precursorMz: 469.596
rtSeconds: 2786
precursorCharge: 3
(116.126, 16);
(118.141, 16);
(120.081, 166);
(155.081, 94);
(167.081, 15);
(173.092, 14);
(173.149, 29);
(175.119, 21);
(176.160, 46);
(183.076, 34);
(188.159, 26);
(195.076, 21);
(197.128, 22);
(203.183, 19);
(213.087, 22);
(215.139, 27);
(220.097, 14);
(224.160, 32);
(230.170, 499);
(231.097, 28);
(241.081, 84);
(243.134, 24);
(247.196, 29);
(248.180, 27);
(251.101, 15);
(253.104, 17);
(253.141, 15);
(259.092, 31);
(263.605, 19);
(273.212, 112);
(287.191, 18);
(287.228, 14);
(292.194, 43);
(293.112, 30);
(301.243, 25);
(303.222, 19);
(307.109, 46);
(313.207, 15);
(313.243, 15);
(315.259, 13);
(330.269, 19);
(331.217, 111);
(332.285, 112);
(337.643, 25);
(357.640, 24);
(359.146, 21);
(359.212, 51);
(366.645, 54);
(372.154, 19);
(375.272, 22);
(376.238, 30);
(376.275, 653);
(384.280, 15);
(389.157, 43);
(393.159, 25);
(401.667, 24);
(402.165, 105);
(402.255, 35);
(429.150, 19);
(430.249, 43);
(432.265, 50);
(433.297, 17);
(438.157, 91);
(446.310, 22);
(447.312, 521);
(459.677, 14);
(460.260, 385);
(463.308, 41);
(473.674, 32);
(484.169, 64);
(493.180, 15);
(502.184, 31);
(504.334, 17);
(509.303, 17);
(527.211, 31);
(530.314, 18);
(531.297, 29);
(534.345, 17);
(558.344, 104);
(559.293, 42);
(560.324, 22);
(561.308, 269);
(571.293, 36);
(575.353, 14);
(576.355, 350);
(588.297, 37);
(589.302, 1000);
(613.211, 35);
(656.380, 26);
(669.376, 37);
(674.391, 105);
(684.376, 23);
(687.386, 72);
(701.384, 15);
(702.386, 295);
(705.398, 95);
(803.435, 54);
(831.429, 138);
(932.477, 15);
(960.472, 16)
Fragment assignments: 376.275 [y1], 447.312 [y2], 224.160 [y2++], 576.355 [y3], 705.398 [y4], 331.217 [b1], 460.260 [b2], 589.302 [b3], 702.386 [b4], 831.429 [b5], 960.472 [b6], 558.344 [y3-H2O], 687.386 [y4-H2O], 571.293 [b3-H2O], 684.376 [b4-H2O], 303.222 [a1], 432.265 [a2], 561.308 [a3], 674.391 [a4], 803.435 [a5], 932.477 [a6], 215.139 [int(EL-CO)], 231.097 [int(EE-CO)], 241.081 [int(EE-H2O)], 243.134 [int(EL)], 259.092 [int(EE)], 230.170 [tag ion]
Proposed sequence: [+229.1629]-TEELEEAK[+229.1629]
Chance of being right: 99%
PTMs: a TMT 6/10/11-plex tag on the N-terminus and a TMT 6/10/11-plex tag on K8; Bond coverage: 7 of 7; Residues whose order the peaks leave open: none

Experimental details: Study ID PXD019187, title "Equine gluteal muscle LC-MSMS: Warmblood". Source species: Equus caballus. Sample conditions: strain: Warmblood; material: gluteus medius muscle; mixed groups: myofibrillar myopathy and control horses in one TMT10 set; extract: RIPA buffer protein extract, tryptic peptides. enzyme=trypsin. The data come from Q Exactive HF.